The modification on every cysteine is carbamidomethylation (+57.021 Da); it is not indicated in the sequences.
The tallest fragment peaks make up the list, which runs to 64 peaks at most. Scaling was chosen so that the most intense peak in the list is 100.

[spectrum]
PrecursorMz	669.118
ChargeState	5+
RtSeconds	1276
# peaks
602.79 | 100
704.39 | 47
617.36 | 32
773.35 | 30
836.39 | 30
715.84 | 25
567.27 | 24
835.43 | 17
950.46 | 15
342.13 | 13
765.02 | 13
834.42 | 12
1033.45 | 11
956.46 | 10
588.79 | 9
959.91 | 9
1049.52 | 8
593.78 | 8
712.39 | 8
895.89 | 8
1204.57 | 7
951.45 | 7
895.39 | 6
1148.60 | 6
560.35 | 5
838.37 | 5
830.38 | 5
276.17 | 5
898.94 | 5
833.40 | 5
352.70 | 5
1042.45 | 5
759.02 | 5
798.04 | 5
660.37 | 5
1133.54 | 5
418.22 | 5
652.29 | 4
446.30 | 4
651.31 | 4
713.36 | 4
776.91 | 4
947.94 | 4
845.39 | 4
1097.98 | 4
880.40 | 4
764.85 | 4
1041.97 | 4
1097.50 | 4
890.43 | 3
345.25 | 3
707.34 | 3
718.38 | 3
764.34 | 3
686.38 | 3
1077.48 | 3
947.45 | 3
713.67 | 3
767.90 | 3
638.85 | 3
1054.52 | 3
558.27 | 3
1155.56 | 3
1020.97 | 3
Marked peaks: 345.25 y3 +VVK, 446.30 y4 +T, 560.35 y5 +N, 617.36 y6 +G, 704.39 y7 +S, 352.70 y7^2+, 835.43 y8 +M, 418.22 y8^2+, 950.46 y9 +D, 1049.52 y10 +V, 1148.60 y11 +V, 638.85 y12^2+ +K, 712.39 y13^2+ +F, 776.91 y14^2+ +E, 834.42 y15^2+ +D, 898.94 y16^2+ +E, 956.46 y17^2+ +D, 1020.97 y18^2+ +E, 660.37 b6, 1133.54 b11, 567.27 b11^2+, 1204.57 b12 +A, 602.79 b12^2+, 651.31 b13^2+ +P, 715.84 b14^2+ +E, 773.35 b15^2+ +D, 895.39 b17^2+ +ED, 959.91 b18^2+ +E, 1033.45 b19^2+ +F, 1097.50 b20^2+ +K, 765.02 b21^3+ +V, 798.04 b22^3+ +V, 836.39 b23^3+ +D, 686.38 y7-H2O, 767.90 y14-H2O^2+, 890.43 y16-NH3^2+, 947.45 y17-H2O^2+, 947.94 y17-NH3^2+, 558.27 b11-H2O^2+, 593.78 b12-H2O^2+, 764.34 b15-H2O^2+, 764.85 b15-NH3^2+, 276.17 FK internal, 342.13 PED internal, 895.89 b17^2+ 13C
Candidates:
  FGGNKRPSSSDAPEDEDEFKVVDMSGNTVVK (almost certain)
Theoretical neutral mass: 3340.5518 Da | Bond coverage: 19 of 30 | Protein: General secretory system II protein E, N-terminal domain protein (MXAN_1090, Q1DDC3) | Protein's organism: Myxococcus xanthus | Stretches of unproven order: F1-R6, P7-D11, V29-K31

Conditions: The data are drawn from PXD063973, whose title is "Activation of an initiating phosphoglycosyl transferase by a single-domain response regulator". Origin (species): Myxococcus xanthus DK 1622. Sample details: strain: DK1622 background; material: cells. The peptides come from proteins digested with trypsin. Recorded with HCD fragmentation (instrument: Orbitrap Exploris 480).